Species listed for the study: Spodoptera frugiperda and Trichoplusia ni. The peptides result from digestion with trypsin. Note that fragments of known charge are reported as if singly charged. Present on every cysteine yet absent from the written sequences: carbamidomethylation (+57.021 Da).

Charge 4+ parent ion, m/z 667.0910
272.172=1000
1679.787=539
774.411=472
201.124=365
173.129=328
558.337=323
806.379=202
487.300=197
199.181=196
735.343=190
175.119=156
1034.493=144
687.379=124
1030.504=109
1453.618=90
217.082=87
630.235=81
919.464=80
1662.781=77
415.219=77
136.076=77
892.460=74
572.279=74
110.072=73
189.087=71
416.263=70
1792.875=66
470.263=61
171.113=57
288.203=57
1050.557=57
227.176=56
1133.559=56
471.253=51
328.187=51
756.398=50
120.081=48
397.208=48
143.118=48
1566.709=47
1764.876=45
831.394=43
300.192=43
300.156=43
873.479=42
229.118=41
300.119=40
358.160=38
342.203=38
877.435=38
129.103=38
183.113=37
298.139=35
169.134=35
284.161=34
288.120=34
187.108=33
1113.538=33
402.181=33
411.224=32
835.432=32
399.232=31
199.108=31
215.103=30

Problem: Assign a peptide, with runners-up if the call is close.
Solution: LIDELNHSKPSDASGDIVSEAAQLR (0.99)

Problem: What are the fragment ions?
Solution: 1679.787 is b16, 774.411 is y7, 558.337 is y5, 487.300 is y4, 199.181 is a2, 175.119 is y1, 687.379 is y6, 415.219 is int DIVS, 110.072 is immonium H, 416.263 is y3, 1792.875 is b17, 288.203 is y2, 1050.557 is b9, 227.176 is b2, 328.187 is int DIV, 756.398 is y7-18, 1764.876 is a17, 831.394 is b16-18^2+, 300.192 is int IVS, 873.479 is y8, 300.119 is int PSD, 358.160 is int IDE, 342.203 is b3, 288.120 is int SEA, 835.432 is b7, 399.232 is y3-17

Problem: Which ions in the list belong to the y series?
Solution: y1, y2, y3, y4, y5, y6, y7 and y8.

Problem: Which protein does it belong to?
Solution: Kinesin-related protein 4 (LOC118263352, A0A9R0F4D2, Spodoptera frugiperda), residues 2698 to 2722 (shared; other genes: 1).